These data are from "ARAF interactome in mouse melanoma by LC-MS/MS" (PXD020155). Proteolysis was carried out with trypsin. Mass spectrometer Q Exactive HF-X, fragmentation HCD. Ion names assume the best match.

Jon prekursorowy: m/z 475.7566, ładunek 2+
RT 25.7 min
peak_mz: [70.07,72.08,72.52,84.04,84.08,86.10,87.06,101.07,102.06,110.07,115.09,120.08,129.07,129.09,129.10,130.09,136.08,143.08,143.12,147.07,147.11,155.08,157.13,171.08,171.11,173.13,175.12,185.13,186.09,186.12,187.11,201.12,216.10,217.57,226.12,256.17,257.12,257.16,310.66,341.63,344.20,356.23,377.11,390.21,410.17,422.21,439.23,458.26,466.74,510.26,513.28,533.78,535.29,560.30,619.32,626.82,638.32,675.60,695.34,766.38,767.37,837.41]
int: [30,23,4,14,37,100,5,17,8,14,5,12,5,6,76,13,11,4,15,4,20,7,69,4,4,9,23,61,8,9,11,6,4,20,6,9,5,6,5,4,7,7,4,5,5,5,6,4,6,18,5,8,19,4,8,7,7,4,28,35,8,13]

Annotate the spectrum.
imm. Q-NH3 at 84.04, imm. L/I at 86.10, imm. Q at 101.07, int. AA-CO at 115.09, int. AG at 129.07, imm. Y at 136.08, int. AA at 143.08, a2 at 157.13, y1 at 175.12, b2 at 185.13, int. GQ at 186.09, b3 at 256.17, int. AGQ at 257.12, y5-H2O 2+ at 310.66, y3-NH3 at 422.21, y3 at 439.23, y4 at 510.26, y5 at 638.32, y6 at 695.34, y7 at 766.38, y8 at 837.41

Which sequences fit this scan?
LAAGQATYR - 99%

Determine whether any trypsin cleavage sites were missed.
The peptide contains none.

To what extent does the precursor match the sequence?
With a calculated m/z of 475.7563, the error comes to +0.5 ppm.

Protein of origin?
Cysteine-rich protein 2-binding protein (Kat14, Q8CID0), residues 533 to 541.